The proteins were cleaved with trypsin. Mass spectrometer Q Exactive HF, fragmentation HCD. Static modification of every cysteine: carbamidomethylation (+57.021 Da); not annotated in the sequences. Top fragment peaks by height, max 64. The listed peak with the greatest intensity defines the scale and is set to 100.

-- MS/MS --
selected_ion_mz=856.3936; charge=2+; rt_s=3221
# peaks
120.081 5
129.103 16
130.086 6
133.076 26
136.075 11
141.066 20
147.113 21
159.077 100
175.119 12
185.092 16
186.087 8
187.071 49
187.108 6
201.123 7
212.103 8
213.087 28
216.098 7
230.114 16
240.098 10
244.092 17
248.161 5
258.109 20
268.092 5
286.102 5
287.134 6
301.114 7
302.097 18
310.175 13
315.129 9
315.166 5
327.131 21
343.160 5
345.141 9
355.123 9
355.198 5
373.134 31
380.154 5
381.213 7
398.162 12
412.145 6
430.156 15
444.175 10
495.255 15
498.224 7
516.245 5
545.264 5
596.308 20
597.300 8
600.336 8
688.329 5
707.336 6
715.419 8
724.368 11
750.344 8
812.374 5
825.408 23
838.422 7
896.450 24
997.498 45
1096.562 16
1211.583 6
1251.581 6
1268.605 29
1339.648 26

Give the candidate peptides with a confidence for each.
#1 DAN[+0.9840]AAGDVTATQTNAYK: 98%

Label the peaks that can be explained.
147.113 [y1] | 310.175 [y2] | 381.213 [y3] | 495.255 [y4] | 596.308 [y5] | 724.368 [y6] | 825.408 [y7] | 896.450 [y8] | 997.498 [y9] | 1096.562 [y10] | 1211.583 [y11] | 1268.605 [y12] | 1339.648 [y13] | 187.071 [b2] | 302.097 [b3] | 373.134 [b4] | 444.175 [b5] | 129.103 [y1-H2O] | 130.086 [y1-NH3] | 707.336 [y6-NH3] | 597.300 [y11-H2O++] | 1251.581 [y12-NH3] | 355.123 [b4-H2O] | 159.077 [a2] | 345.141 [a4] | 186.087 [internal NA] | 201.123 [internal VT] | 212.103 [internal TQ-H2O] | 216.098 [internal TN] | 230.114 [internal TQ] | 244.092 [internal AGD] | 258.109 [internal AN[+0.9840]A] | 287.134 [internal TNA] | 315.129 [internal N[+0.9840]AAG] | 343.160 [internal AGDV] | 136.075 [imm. Y]